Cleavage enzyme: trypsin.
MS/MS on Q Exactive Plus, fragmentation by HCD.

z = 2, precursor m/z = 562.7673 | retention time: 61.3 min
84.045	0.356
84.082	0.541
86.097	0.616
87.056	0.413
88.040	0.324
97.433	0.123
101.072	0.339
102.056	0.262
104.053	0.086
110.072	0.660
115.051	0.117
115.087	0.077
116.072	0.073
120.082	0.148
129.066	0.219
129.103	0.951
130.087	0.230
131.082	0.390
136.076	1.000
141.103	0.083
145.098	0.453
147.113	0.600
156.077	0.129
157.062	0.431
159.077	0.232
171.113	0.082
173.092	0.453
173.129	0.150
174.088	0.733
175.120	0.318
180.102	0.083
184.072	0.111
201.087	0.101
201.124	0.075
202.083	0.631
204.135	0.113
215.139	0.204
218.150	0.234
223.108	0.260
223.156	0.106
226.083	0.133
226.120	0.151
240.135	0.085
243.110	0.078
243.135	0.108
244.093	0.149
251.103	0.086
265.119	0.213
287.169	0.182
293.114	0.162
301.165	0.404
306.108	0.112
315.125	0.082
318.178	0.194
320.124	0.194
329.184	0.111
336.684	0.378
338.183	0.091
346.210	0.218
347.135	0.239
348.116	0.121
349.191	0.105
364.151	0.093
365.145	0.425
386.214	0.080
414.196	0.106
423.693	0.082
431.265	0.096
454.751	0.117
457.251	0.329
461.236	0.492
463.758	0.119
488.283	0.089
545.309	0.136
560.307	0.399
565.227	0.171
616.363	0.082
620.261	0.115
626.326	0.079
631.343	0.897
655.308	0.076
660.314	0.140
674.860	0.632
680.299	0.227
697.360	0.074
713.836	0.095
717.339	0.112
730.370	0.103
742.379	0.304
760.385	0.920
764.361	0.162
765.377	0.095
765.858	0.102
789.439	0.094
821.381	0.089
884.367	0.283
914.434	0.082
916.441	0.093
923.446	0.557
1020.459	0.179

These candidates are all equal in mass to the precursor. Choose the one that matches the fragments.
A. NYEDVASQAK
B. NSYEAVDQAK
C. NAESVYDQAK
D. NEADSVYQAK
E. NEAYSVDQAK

B, peptide NSYEAVDQAK. Totals of matched b and y ions: 3 for A, 11 for B, 5 for C, 5 for D and 8 for E.

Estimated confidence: high
Marked peaks: E-H2O immonium = 84.045 | K-NH3 immonium = 84.082 | a1+ = 87.056 | D immonium = 88.040 | Q immonium = 101.072 | E immonium = 102.056 | y1-H2O+ = 129.103 | y1-NH3+ = 130.087 | Y immonium = 136.076 | y1+ = 147.113 | a2+ = 174.088 | b2-H2O+ = 184.072 | y2-NH3+ = 201.124 | b2+ = 202.083 | y2+ = 218.150 | y3-NH3+ = 329.184 | y3+ = 346.210 | b3-H2O+ = 347.135 | int. YEA = 364.151 | b3+ = 365.145 | int. AVDQ = 414.196 | y4+ = 461.236 | y5+ = 560.307 | b5+ = 565.227 | y6+ = 631.343 | y7-H2O+ = 742.379 | y7+ = 760.385 | y8+ = 923.446